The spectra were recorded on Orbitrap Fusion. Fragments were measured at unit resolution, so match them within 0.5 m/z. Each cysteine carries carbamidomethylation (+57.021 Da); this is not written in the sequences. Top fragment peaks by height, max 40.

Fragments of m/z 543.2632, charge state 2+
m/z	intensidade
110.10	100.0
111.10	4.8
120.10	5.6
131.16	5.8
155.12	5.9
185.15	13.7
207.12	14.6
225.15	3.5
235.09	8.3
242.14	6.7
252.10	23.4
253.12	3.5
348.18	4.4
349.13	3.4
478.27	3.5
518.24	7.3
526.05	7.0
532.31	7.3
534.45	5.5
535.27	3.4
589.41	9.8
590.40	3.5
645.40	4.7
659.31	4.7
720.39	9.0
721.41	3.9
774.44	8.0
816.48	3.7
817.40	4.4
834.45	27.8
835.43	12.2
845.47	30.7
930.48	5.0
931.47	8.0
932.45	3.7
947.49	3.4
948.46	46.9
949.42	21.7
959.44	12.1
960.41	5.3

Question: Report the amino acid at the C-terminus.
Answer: Arginine (R)

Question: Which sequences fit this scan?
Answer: HNNMASFVR[Label:13C(6)15N(4)] [99%]

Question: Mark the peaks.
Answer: F immonium (120.10) | y1 (185.15) | b2-17 (235.09) | b2 (252.10) | b3-18 (348.18) | y4 (518.24) | p-18(2+) (534.45) | y5 (589.41) | y5 isotope (590.40) | y6 (720.39) | y6 isotope (721.41) | a7 (774.44) | y7-18 (816.48) | y7-17 (817.40) | y7 (834.45) | y7 isotope (835.43) | y8-18 (930.48) | y8-17 (931.47) | y8-17 isotope (932.45) | y8 (948.46) | y8 isotope (949.42)

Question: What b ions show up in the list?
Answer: b2.

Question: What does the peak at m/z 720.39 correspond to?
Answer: At m/z 720.39 the ion is y6, which denotes the last 6 residues (MASFVR), charge 1+.

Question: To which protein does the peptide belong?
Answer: Heat shock factor protein 1 (HSF1, Q00613), residues 63 to 71; it is shared, with other genes numbering 1.